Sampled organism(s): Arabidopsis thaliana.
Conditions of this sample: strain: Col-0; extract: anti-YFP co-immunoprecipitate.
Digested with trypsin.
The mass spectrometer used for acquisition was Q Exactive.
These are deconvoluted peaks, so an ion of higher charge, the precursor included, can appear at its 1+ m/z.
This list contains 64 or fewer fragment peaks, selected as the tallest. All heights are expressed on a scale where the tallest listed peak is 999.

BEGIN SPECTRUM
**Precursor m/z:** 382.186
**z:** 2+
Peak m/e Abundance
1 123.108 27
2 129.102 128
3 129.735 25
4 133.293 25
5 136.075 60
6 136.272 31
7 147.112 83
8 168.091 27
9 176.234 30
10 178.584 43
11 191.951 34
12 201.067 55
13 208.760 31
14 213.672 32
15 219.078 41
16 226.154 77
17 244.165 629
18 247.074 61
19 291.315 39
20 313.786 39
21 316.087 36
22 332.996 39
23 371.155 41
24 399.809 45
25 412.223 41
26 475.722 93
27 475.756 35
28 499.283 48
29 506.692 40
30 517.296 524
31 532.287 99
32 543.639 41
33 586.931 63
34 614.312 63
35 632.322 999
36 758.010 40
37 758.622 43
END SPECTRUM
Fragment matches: y1 147.112; y2 244.165; y5 517.296; y6 632.322; b2 247.074; y1-18 129.102; y2-18 226.154; y5-18 499.283; y6-18 614.312; a2 219.078
Candidate: MDATTPK (probable, 95%)
Modifications: none | Elemental formula: C31H54N8O12S | Share of listed intensity explained: 70% | Bonds covered: 4 of 6